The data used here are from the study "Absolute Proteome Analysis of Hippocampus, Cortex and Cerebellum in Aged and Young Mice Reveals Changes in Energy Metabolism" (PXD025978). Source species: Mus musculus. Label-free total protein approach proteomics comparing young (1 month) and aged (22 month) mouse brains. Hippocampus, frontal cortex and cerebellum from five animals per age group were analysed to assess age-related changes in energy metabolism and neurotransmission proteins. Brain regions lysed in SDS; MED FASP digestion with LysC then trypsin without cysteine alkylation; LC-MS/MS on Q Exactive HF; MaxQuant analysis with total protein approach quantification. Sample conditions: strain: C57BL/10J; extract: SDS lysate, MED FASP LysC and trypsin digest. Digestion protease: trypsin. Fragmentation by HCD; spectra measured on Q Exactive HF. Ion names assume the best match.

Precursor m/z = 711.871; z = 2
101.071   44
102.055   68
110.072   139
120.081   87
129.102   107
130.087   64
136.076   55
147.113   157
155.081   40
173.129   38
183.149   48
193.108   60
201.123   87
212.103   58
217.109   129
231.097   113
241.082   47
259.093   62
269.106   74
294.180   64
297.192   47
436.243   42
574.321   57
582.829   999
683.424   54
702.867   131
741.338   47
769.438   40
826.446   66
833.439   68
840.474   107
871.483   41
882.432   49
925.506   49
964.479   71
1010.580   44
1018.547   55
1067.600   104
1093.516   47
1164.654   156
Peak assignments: 102.055 a1; 120.081 imm F; 129.102 y1-H2O; 130.087 y1-NH3; 147.113 y1; 155.081 int. PG; 212.103 int. PGG; 231.097 a2; 241.082 b2-H2O; 259.093 b2; 294.180 y2; 574.321 y11-NH3++; 582.829 y11++; 702.867 parent-H2O++; 769.438 y6; 840.474 y7; 1010.580 y9; 1067.600 y10; 1164.654 y11
Candidate: EEPGGLATRFAFK (99%)
Molecular formula: C65H99N17O19; Monoisotopic mass: 1421.7303 Da; Bonds covered: 7 of 12; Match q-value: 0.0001; Source protein: RasGAP-activating-like protein 1 (Rasal1, Q9Z268); Species: Mus musculus; Order not fixed by the main ion series: G5-L6, T8-A11